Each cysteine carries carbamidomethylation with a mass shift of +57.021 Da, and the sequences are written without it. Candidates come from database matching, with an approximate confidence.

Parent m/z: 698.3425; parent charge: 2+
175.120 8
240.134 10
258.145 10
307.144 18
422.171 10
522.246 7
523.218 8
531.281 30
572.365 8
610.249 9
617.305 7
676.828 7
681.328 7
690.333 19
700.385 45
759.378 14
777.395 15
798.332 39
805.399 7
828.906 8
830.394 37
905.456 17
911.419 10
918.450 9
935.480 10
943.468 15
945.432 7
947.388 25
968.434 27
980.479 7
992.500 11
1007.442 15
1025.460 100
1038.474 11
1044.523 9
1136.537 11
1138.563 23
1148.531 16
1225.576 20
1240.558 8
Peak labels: 307.144 = y2 +CK | 422.171 = y3 +N[+0.9840] | 523.218 = y4 +T | 610.249 = y5 +S | 798.332 = y7 +TS | 911.419 = y8 +I | 968.434 = y9 +G | 1025.460 = y10 +G | 1225.576 = y12 +SI | 258.145 = b3 +VAS | 1007.442 = y10-H2O | 240.134 = b3-H2O
Rank 1: VASIGGITSSTN[+0.9840]CK
Assignment confidence: 99%
Other possibilities: n/a
Theoretical neutral mass: 1394.6711 Da
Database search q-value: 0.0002
Protein's organism: Toxoplasma gondii
Order not shown by the fragments: V1-A2, T8-S9, C13-K14

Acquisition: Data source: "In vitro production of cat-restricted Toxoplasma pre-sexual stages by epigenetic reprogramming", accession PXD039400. Species in the dataset: Homo sapiens and Toxoplasma gondii RH. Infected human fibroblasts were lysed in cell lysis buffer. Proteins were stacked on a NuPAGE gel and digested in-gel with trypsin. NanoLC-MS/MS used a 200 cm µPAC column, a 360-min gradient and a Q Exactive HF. Sample details: strain: RH AP2XII-1 mAID / AP2XI-2 mAID; material: infected human foreskin fibroblast cells; genotype: AP2XII-1 and AP2XI-2 conditional double knockdown (auxin-inducible degron); treatment: indole-3-acetic acid (AP2 depletion); time: 48 h; medium: DMEM with 10% fetal bovine serum. Protein digestion was performed with trypsin. Instrument | Q Exactive HF.